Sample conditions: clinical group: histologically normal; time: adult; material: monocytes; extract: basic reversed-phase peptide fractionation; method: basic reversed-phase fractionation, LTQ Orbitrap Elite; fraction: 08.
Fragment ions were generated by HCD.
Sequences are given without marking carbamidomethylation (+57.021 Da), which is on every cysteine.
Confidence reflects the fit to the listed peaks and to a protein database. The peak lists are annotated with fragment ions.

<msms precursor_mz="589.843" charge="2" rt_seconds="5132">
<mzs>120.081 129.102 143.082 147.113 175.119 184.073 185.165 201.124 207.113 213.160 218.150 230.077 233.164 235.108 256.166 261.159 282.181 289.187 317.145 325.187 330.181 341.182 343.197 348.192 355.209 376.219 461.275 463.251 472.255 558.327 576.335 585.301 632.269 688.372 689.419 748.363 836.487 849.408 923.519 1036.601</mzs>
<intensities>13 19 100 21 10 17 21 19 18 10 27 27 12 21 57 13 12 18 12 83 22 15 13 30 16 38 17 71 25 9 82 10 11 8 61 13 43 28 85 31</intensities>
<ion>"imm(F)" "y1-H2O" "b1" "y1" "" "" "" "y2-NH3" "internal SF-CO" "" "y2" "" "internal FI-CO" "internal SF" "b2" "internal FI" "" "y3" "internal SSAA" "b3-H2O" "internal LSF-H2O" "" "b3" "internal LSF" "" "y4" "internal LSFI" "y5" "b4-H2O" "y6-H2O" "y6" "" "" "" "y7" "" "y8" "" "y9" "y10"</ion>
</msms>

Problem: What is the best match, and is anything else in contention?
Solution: [+43.0058]-VLSFILSSAAK
Match confidence: firm, 99%

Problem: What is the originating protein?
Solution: COMM domain-containing protein 4 (COMMD4, Q9H0A8), residues 71 to 81.

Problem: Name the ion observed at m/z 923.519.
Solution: m/z: 923.519 | Ion: y9 | Description: the last 9 residues (SFILSSAAK), charge 1+

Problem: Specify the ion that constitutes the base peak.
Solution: It is b1 at m/z 143.082: the first residue (V), charge 1+.

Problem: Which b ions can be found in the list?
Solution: b1, b2 and b3.